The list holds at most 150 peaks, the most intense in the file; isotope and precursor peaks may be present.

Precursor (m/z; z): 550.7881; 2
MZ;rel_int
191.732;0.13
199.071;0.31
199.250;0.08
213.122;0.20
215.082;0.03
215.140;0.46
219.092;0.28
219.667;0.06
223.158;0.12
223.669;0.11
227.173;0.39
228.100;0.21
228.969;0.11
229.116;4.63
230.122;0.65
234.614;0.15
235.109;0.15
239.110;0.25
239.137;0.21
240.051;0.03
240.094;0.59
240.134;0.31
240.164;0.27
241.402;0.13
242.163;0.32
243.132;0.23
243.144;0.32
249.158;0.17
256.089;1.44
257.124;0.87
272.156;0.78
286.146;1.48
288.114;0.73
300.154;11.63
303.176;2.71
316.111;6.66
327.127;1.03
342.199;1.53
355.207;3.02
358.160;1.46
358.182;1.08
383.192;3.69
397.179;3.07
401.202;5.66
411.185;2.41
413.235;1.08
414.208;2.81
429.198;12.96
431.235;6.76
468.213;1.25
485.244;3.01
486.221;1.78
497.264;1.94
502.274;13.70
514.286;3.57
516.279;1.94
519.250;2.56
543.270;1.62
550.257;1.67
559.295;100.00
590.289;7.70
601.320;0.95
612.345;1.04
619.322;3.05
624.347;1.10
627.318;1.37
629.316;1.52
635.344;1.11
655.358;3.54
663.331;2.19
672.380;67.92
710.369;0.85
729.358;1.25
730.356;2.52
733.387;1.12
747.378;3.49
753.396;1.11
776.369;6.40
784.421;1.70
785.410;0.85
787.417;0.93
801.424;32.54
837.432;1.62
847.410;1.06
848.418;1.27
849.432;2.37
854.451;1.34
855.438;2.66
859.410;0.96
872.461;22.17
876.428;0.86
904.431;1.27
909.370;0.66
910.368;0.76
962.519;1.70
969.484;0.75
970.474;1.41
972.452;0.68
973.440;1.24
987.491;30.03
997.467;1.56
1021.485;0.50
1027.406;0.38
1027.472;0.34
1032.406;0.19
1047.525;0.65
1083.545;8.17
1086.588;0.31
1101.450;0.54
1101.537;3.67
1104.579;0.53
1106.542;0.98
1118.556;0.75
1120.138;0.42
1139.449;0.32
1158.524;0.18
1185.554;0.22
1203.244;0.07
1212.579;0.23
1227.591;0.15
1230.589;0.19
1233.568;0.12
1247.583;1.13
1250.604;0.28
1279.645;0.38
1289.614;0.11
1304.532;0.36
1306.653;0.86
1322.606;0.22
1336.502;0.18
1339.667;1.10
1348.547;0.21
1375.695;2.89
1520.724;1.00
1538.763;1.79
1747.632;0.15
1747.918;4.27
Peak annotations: y5 (559.295), y6 (672.380), y7 (801.424), y9 (987.491), y8 (872.461), y4 (502.274), b4 (429.198), b3 (300.154), y3 (431.235), a4 (401.202), b2 (229.116), y6-17 (655.358), y4-17 (485.244), y3-17 (414.208), y2 (303.176), y8-17 (855.438), b4-18 (411.185), y2-17 (286.146), y9-17 (970.474), y8-18 (854.451), internal QQ (257.124), a3 (272.156), y9-18 (969.484), internal EL-28 (215.140), internal EL (243.132)
Best candidate: LDAELGAQQR (0.99)
Mods: none; Elemental formula: C45H77N15O17; Calculated mass: 1099.5622 Da; Share of listed intensity explained: 71%; From protein: Synemin (SYNM, O15061); Species: Homo sapiens; Neutral mass: 1099.562 Da

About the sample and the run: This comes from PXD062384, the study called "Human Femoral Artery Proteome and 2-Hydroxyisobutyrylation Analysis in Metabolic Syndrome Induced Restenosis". Sampled organism(s): Homo sapiens. Proteolysis: trypsin. Spectra from timsTOF Pro. Multiply charged fragments may be listed at their singly charged m/z, since the data were charge-deconvoluted.